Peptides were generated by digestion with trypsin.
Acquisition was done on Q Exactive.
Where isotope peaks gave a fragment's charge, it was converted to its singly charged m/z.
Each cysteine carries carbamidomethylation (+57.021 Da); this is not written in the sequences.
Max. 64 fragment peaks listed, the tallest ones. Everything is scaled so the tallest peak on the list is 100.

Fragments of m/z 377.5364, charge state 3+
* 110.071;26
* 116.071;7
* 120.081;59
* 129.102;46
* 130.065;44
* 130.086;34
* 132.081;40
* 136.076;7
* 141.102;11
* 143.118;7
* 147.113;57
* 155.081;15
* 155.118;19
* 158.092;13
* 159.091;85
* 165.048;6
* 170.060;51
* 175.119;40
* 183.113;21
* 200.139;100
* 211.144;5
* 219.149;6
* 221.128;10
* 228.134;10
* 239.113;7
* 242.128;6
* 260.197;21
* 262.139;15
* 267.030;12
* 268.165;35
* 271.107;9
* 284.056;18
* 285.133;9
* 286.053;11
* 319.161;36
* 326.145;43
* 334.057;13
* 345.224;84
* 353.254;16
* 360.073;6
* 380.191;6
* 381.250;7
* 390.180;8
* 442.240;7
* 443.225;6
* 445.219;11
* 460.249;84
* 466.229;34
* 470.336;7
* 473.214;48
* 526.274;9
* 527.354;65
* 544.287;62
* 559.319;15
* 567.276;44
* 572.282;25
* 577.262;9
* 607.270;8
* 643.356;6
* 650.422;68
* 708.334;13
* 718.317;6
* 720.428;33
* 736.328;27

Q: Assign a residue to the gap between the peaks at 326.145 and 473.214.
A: The gap equals 147.069 and corresponds to phenylalanine (F), which has a residue mass of 147.068.

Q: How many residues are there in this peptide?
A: Peptide length = 10 residues.

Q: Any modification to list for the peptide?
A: No, none to report.

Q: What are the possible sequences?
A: STHFVVDGLR
Match confidence: 0.99
Not ruled out: none

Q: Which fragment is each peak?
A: [(110.071, "H immonium"), (120.081, "F immonium"), (158.092, "y1-NH3"), (175.119, "y1"), (326.145, "b3"), (345.224, "y3"), (442.240, "y4-H2O"), (443.225, "y4-NH3"), (445.219, "a4"), (460.249, "y4"), (473.214, "b4"), (544.287, "a5"), (559.319, "y5"), (572.282, "b5")]

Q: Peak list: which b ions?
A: b3, b4 and b5.

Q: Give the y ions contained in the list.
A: y1, y3, y4 and y5.

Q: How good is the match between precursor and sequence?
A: Compared with the calculated m/z (377.5366), the error amounts to -0.6 ppm.